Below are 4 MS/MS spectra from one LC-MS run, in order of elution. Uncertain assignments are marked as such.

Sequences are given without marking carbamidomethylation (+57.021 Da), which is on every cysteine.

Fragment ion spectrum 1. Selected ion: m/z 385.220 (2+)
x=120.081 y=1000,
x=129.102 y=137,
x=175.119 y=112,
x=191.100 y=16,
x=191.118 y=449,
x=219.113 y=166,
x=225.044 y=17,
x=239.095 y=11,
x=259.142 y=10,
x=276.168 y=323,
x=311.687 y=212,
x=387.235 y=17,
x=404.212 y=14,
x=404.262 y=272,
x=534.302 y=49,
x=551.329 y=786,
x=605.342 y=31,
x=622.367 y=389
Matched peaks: 120.08 (Imm-F) | 175.12 (y1) | 191.12 (a2) | 219.11 (b2) | 259.14 (y2-17) | 276.17 (y2) | 311.69 (y5^2) | 387.24 (y3-17) | 404.26 (y3) | 534.30 (y4-17) | 551.33 (y4) | 605.34 (y5-17) | 622.37 (y5)
Putative IDs:
- FAFKTR | 99%

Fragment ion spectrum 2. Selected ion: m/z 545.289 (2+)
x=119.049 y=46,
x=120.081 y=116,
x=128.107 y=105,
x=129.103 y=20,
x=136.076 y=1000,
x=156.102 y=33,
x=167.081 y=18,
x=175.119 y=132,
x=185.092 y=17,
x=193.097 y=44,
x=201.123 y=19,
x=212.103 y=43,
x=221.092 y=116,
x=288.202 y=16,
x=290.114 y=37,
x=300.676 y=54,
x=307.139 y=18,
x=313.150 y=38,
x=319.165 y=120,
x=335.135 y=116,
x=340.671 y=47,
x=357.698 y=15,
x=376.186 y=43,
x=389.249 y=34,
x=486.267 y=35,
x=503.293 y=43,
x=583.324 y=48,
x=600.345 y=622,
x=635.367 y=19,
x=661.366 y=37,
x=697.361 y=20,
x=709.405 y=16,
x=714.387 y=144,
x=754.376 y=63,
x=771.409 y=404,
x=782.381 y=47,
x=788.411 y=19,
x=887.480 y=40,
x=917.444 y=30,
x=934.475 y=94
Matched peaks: 128.11 (a1) | 136.08 (Imm-Y) | 156.10 (b1) | 175.12 (y1) | 193.10 (int(YG-28)) | 212.10 (int(NP)) | 221.09 (int(YG)) | 288.20 (y2) | 300.68 (y5^2) | 313.15 (int(PNT)) | 319.17 (b2) | 335.14 (int(YGN)) | 357.70 (y6^2) | 376.19 (b3) | 389.25 (y3) | 486.27 (y4-17) | 503.29 (y4) | 583.32 (y5-17) | 600.35 (y5) | 697.36 (y6-17) | 714.39 (y6) | 754.38 (y7-17) | 771.41 (y7) | 917.44 (y8-17) | 934.48 (y8)
Putative IDs:
- (+42.01)-LYGNPNTLR | 99%

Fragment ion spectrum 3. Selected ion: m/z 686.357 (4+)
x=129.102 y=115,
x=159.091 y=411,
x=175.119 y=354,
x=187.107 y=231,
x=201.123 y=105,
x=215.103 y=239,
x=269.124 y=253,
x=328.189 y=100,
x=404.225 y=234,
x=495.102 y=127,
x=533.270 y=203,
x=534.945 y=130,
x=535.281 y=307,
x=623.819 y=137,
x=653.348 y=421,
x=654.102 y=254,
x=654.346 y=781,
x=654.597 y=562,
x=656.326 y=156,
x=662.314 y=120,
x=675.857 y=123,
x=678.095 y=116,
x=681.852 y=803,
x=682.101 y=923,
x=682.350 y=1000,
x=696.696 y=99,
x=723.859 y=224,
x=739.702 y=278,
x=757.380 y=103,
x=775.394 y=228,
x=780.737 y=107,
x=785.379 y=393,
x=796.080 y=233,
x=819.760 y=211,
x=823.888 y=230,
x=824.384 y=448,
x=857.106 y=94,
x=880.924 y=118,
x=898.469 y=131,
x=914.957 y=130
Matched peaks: 175.12 (y1) | 187.11 (int(SV)) | 269.12 (b2-17) | 404.23 (y4) | 533.27 (y5) | 534.95 (y14^3) | 623.82 (y11^2) | 653.35 (y17^3) | 656.33 (b6) | 662.31 (y6) | 675.86 (b12-17^2) | 681.85 (p-18^4) | 682.10 (p-17^4) | 682.35 (p-17^4 13C) | 723.86 (y13^2) | 757.38 (y7-18) | 775.39 (y7) | 785.38 (b7) | 796.08 (y21^3) | 819.76 (y22^3) | 898.47 (b8)
Putative IDs:
- ERAAVEELLERAESVERLEEAASR | 99%

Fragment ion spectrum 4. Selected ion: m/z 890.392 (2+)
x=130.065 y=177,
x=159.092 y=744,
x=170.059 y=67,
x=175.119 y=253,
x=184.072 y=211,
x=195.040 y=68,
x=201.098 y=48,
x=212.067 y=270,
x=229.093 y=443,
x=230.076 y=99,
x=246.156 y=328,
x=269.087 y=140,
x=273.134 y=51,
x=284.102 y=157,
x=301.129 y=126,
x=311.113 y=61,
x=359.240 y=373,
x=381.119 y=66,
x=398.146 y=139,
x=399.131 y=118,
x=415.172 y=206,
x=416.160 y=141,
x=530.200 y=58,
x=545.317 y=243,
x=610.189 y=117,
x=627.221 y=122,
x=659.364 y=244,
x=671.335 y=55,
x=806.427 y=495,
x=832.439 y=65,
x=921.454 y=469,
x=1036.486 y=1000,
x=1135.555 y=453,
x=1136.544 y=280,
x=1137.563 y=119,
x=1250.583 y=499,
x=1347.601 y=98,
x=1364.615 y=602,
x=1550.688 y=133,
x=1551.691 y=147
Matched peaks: 159.09 (Imm-W) | 175.12 (y1) | 212.07 (b2-18) | 230.08 (b2) | 246.16 (y2) | 273.13 (int(NW-28)) | 301.13 (int(NW)) | 359.24 (y3) | 398.15 (b3-18) | 399.13 (b3-17) | 415.17 (int(NWN)) | 416.16 (b3) | 530.20 (b4) | 545.32 (y4) | 627.22 (b5-18) | 659.36 (y5) | 806.43 (y6) | 921.45 (y7) | 1036.49 (y8) | 1135.56 (y9) | 1250.58 (y10) | 1347.60 (y11-17) | 1364.62 (y11) | 1550.69 (y12) | 1551.69 (y12 13C)
Putative IDs:
- N(+0.98)NWNDVDDFNWLAR | 40%
- NN(+0.98)WNDVDDFNWLAR | 25%
- NNWN(+0.98)DVDDFNWLAR | 20%
- NNWNDVDDFNWLAR isolated at M+1 | 15%

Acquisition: Sample organism: Homo sapiens. The peptides result from digestion with trypsin. Precursor fragmentation: HCD.